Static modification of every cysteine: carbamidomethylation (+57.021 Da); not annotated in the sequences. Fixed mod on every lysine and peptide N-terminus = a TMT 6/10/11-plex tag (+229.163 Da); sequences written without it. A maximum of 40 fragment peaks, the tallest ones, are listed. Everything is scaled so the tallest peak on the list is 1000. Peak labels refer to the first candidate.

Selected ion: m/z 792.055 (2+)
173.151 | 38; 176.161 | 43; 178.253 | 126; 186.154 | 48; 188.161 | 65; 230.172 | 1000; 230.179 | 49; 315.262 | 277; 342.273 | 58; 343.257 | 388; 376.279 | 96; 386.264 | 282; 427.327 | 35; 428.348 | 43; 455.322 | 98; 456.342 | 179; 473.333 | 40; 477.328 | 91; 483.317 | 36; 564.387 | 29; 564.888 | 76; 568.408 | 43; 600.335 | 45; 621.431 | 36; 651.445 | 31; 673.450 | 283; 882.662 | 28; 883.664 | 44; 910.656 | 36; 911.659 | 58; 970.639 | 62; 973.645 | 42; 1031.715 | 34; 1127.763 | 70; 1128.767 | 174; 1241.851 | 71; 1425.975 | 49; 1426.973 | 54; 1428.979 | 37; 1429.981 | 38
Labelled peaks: 376.279 -> y1, 477.328 -> y2, 673.450 -> y4, 1127.763 -> y6, 564.387 -> y6^2, 343.257 -> b1, 456.342 -> b2, 910.656 -> b4, 315.262 -> a1, 428.348 -> a2, 882.662 -> a4, 568.408 -> int(LPK), 651.445 -> int(PKPV), 230.172 -> intact tag
Best candidate: ILPKPVTK 0.99
Modifications: only the fixed ones
Molecular formula: C67[13C]12H138N13[15N]3O16
Calculated mass: 1582.0790 Da
Explained intensity: 60%
Bond coverage: 5 of 7
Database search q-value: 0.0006
Source protein: D-lactate dehydrogenase (Cytochrome) (Dhaf_4382, B8FVI5)
Organism: Desulfitobacterium hafniense
Residues the ladder does not order: P3-K4, P5-V6

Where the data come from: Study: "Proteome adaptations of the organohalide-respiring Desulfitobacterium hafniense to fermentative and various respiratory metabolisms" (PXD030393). Sample organism: Desulfitobacterium hafniense DCB-2. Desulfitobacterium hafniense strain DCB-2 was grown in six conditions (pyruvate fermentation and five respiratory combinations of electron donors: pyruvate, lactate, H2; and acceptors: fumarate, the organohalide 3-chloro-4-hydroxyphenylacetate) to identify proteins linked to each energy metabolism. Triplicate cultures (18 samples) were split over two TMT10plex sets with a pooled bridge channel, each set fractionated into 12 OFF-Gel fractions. Conditions of this sample: strain: DCB-2; material: cells; extract: OFF-Gel peptide fraction; fraction: 12. Protein cleavage by trypsin. Spectra were recorded on Orbitrap Fusion Lumos using HCD fragmentation.